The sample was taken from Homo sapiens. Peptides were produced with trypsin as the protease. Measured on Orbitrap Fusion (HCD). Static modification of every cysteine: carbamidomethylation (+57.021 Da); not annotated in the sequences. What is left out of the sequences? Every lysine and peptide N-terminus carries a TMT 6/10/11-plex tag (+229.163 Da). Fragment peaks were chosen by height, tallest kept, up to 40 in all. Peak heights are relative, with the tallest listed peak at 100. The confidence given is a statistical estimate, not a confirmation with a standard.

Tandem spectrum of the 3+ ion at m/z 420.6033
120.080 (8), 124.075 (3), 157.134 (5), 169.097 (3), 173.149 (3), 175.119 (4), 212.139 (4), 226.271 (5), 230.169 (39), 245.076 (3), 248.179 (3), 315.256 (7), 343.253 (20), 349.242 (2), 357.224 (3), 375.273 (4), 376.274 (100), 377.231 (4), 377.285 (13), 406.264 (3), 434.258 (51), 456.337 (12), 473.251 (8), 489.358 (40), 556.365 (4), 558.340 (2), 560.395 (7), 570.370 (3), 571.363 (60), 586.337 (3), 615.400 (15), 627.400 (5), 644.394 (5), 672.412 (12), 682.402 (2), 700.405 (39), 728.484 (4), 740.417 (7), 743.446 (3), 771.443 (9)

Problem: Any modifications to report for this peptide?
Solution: The answer is no.

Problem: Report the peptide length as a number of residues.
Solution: 7 residues in total.

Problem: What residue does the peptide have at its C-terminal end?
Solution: K, that is, lysine.

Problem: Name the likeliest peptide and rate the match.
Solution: LLDEALK
Chance of being right: 98%

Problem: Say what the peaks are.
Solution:
* 376.27 = y1 +K
* 489.36 = y2 +L
* 560.40 = y3 +A
* 343.25 = b1 +L
* 456.34 = b2 +L
* 571.36 = b3 +D
* 700.41 = b4 +E
* 771.44 = b5 +A
* 672.41 = y4-17
* 315.26 = a1
* 743.45 = a5
* 245.08 = int(DE)
* 230.17 = tag ion

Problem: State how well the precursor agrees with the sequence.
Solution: Error -1.7 ppm vs. calculated m/z 420.6040.

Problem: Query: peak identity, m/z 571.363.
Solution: Peak at m/z 571.363, assigned b3: the first 3 residues (LLD), charge 1+.

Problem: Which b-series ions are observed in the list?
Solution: b1, b2, b3, b4 and b5.